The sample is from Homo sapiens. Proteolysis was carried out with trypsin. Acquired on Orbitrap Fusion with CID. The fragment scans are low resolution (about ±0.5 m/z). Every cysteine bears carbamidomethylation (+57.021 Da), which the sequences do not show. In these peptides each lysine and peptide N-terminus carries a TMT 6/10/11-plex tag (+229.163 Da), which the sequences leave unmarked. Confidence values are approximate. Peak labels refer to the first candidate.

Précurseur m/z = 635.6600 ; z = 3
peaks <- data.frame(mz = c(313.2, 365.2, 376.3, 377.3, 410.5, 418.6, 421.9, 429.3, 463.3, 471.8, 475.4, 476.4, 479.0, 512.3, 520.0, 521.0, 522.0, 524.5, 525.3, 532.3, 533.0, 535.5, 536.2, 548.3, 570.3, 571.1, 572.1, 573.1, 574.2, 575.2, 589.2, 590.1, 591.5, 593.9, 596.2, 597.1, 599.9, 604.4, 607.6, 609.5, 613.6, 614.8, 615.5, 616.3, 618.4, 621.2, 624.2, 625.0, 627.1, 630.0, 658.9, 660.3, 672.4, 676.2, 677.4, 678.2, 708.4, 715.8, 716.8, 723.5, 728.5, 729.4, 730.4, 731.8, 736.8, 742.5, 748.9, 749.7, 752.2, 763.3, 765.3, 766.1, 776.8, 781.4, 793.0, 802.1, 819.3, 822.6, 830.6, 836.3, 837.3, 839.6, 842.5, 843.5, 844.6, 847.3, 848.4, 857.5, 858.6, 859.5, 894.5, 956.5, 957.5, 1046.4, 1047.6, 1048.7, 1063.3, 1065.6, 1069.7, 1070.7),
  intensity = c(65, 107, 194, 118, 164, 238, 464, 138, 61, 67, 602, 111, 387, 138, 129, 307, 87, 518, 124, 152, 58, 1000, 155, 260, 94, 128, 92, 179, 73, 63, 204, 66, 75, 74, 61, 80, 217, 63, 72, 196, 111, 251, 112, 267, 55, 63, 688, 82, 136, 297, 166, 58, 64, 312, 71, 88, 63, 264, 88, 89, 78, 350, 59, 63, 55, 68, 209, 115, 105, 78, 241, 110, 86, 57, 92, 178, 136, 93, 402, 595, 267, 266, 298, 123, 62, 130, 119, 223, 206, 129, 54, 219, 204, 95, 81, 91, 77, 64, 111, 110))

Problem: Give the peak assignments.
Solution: y5 (589.2); y6 +S (676.2); y7 +C (836.3); y7 2+ (418.6); y8 2+ +I (475.4); y9 2+ +N (532.3); b4 (616.3); b5 +L (729.4); b6 +I (842.5); b6 2+ (421.9); b7 +N (956.5); b7 2+ (479.0); b8 +I (1069.7); b8 2+ (535.5); b10 2+ +CS (658.9); b11 2+ +N (715.8); b13 2+ +DG (802.1); y5 M+1 (590.1); b5 M+1 (730.4); y7 M+1 (837.3); b6 M+1 (843.5)

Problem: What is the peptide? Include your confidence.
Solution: SLGELINICSNDGQR, 99%

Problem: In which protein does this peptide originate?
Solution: ATP-binding cassette sub-family C member 5 (ABCC5, O15440), residues 272 to 286.

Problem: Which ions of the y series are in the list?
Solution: y5, y6, y7, y8 and y9.

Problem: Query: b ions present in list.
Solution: b4, b5, b6, b7, b8, b10, b11 and b13.